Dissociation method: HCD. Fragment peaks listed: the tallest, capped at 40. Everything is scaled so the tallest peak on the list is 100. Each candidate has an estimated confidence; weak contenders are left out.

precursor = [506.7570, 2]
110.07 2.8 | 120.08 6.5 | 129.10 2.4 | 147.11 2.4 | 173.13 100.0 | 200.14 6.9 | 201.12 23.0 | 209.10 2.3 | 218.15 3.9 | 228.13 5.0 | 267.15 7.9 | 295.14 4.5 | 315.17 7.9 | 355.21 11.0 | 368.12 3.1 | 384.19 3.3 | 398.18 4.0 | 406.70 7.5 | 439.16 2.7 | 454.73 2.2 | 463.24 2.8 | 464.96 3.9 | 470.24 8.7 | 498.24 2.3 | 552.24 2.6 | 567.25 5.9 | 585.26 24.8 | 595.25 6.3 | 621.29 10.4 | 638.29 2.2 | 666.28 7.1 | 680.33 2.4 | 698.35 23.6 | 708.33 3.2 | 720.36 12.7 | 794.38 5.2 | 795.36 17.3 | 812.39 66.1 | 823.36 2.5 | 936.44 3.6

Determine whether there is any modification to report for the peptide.
Negative.

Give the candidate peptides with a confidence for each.
SLNLDDHAK [99%]

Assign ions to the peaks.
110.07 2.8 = Imm-H | 120.08 6.5 = none | 129.10 2.4 = y1-H2O | 147.11 2.4 = y1 | 173.13 100.0 = a2 | 200.14 6.9 = y2-H2O | 201.12 23.0 = b2 | 209.10 2.3 = HA internal | 218.15 3.9 = y2 | 228.13 5.0 = LN internal | 267.15 7.9 = none | 295.14 4.5 = none | 315.17 7.9 = b3 | 355.21 11.0 = y3 | 368.12 3.1 = DDH internal | 384.19 3.3 = none | 398.18 4.0 = b7^2 | 406.70 7.5 = y7^2 | 439.16 2.7 = DDHA internal | 454.73 2.2 = y8-NH3^2 | 463.24 2.8 = y8^2 | 464.96 3.9 = none | 470.24 8.7 = y4 | 498.24 2.3 = parent-NH3^2 | 552.24 2.6 = none | 567.25 5.9 = y5-H2O | 585.26 24.8 = y5 | 595.25 6.3 = none | 621.29 10.4 = none | 638.29 2.2 = none | 666.28 7.1 = none | 680.33 2.4 = y6-H2O | 698.35 23.6 = y6 | 708.33 3.2 = none | 720.36 12.7 = none | 794.38 5.2 = y7-H2O | 795.36 17.3 = b7 | 812.39 66.1 = y7 | 823.36 2.5 = none | 936.44 3.6 = none

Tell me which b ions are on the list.
b2, b3 and b7.